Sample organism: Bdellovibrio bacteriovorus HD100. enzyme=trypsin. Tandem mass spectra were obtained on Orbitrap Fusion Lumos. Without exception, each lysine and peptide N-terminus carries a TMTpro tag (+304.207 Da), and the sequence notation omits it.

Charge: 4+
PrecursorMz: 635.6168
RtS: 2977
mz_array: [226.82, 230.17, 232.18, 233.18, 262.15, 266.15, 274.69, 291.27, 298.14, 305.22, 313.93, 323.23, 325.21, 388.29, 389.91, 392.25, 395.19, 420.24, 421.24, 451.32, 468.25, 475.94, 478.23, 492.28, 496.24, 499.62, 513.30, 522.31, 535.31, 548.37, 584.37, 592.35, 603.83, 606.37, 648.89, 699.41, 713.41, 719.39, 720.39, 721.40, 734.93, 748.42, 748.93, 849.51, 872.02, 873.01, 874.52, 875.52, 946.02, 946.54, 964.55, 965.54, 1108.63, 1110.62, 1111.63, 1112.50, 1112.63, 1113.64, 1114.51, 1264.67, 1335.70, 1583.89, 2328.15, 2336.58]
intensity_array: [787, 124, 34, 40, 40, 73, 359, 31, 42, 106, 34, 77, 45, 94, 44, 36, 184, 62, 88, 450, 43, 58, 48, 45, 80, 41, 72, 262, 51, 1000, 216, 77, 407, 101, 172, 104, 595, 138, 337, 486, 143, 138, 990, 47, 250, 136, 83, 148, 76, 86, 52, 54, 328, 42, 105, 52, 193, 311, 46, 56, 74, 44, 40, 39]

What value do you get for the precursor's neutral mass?
2538.438 Da, the result of (m/z minus 1.00728) times 4.

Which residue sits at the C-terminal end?
It is lysine (K).

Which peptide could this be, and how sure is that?
TETVKEEAPPAETPK (confident, 99%)

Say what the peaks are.
y1+ +K = 451.32, y2+ +P = 548.37, y2++ = 274.69, y3++ +T = 325.21, y5+ +AE = 849.51, y7++ +PP = 522.31, b2+ +TE = 535.31, b5++ +TVK = 584.37, b6++ +E = 648.89, b7++ +E = 713.41, b8++ +A = 748.93, b12++ = 946.02, y7-H2O++ = 513.30, int(APP) = 266.15, int(EAP) = 298.14, int(EAPP) = 395.19, int(PPAET) = 496.24, whole tag = 305.22

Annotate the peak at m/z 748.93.
The peak at m/z 748.93 belongs to b8++, i.e. the first 8 residues (TETVKEEA), charge 2+.